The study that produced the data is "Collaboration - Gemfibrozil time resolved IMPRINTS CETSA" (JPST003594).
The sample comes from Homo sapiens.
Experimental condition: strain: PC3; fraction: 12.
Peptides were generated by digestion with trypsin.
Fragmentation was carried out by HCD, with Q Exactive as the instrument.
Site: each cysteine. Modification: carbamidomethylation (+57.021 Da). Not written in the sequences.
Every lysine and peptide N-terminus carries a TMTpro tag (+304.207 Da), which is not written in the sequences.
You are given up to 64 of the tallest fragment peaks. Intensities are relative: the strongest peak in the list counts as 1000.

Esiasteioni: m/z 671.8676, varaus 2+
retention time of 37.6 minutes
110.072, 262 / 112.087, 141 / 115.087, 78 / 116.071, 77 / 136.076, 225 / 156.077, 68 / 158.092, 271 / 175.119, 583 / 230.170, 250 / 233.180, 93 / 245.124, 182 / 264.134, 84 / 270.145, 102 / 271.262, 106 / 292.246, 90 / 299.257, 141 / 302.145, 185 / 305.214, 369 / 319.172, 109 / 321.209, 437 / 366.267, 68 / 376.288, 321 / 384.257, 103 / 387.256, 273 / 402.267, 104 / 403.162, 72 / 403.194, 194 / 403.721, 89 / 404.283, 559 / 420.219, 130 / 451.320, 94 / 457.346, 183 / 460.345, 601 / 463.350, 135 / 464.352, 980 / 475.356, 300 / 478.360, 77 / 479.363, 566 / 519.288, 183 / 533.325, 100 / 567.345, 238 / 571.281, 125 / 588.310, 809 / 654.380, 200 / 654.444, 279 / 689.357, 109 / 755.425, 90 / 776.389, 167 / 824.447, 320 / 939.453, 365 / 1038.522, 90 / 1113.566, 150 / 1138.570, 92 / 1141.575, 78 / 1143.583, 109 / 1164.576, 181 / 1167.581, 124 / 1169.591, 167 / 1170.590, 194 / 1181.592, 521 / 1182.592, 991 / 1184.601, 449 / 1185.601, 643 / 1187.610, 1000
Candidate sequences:
1. VYSTS[Dehydrated]VTGSR - 90%
PTMs: dehydration on S5 | Calculated monoisotopic mass: 1341.7213 Da | Precursor error: -0.5 ppm | Intensity explained: 36% | Organism: Homo sapiens | Neutral mass: 1341.721 Da | Order taken from the database: G8-S9
Ions assigned: 112.09 imm. R-NH3, 136.08 imm. Y, 158.09 y1-NH3, 175.12 y1, 245.12 y2-NH3, 270.15 int. TS[Dehydrated]V, 302.15 y3-NH3, 305.21 cleaved tag, 319.17 y3, 376.29 a1, 403.19 y4-NH3, 404.28 b1, 420.22 y4, 519.29 y5, 567.35 b2, 571.28 y6-NH3, 588.31 y6, 654.38 b3, 689.36 y7, 755.43 b4, 776.39 y8, 824.45 b5, 939.45 y9